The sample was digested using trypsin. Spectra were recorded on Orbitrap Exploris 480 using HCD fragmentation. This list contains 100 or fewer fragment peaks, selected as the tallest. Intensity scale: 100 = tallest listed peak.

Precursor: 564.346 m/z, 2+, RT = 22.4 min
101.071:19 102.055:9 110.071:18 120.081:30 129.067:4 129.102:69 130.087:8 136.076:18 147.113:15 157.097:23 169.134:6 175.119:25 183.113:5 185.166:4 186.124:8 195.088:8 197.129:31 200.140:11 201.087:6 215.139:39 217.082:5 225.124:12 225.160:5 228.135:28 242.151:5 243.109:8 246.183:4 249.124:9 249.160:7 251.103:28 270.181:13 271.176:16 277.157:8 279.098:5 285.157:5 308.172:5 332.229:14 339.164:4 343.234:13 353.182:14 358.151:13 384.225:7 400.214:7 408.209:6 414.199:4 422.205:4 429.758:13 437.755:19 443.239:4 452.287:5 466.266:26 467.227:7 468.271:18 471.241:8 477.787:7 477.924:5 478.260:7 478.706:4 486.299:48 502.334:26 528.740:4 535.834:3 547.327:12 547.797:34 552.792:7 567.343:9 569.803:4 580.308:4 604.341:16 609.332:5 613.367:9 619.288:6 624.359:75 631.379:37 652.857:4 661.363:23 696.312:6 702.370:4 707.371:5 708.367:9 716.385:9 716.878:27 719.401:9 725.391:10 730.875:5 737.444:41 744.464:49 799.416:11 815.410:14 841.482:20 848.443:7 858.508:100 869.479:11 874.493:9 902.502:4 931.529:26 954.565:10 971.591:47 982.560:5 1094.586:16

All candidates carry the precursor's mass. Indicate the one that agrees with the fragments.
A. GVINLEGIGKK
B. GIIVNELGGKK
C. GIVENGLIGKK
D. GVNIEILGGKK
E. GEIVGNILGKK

A fits best. Matched fragment ions of the b and y series: 13 for A, 5 for B, 6 for C, 9 for D and 3 for E.

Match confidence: near certain, 99%
Explained peaks: {"y8": 858.508, "a2": 129.102, "y7": 744.464, "y9^2": 486.299, "y9": 971.591, "y6": 631.379, "int. GIG": 228.135, "y5": 502.334, "b2": 157.097, "y8-NH3": 841.482, "y1": 147.113, "y3": 332.229, "b3": 270.181, "y8^2": 429.758, "y9-NH3": 954.565, "y6-H2O": 613.367, "imm E": 102.055, "y1-NH3": 130.087, "b4": 384.225, "y9-NH3^2": 477.787, "b6-NH3": 609.332, "int. NLEG": 414.199, "y10^2": 535.834}
Likely co-fragmented peptide: ELQNLYGHIGVGHVR/3 at m/z 564.64, with y1 175.119, y4 468.271, y6 624.359, y7 737.444, y9 931.529, y10 1094.586